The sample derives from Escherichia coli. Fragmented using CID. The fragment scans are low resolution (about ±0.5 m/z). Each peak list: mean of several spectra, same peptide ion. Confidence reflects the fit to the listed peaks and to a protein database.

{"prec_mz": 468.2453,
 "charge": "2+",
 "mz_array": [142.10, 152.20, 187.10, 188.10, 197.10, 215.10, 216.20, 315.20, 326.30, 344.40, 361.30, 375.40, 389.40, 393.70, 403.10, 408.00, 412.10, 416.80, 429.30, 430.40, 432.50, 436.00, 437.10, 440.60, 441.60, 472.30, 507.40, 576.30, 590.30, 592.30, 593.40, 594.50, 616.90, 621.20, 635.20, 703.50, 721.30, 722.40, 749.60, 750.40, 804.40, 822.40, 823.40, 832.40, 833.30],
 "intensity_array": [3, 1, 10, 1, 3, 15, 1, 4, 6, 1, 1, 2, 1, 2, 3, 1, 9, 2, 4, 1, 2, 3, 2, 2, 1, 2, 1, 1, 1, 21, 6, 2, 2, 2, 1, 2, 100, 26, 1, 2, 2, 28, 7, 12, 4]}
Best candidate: ITEYNPAK
Conf.: very strong
Mods: none | Intensity explained: 79% | Protein: Probable ABC transporter periplasmic-binding protein SapA (sapA, Q47622) | Taxon: Escherichia coli | Order not shown by the fragments: P6-K8
Identified fragments:
* 187.10 = a2
* 197.10 = b2-H2O
* 215.10 = b2
* 315.20 = y3
* 326.30 = b3-H2O
* 412.10 = y7 2+ or y4-NH3
* 429.30 = y4
* 430.40 = y4 isotope
* 592.30 = y5
* 593.40 = y5 isotope
* 721.30 = y6
* 722.40 = y6 isotope
* 804.40 = y7-H2O
* 822.40 = y7
* 823.40 = y7 isotope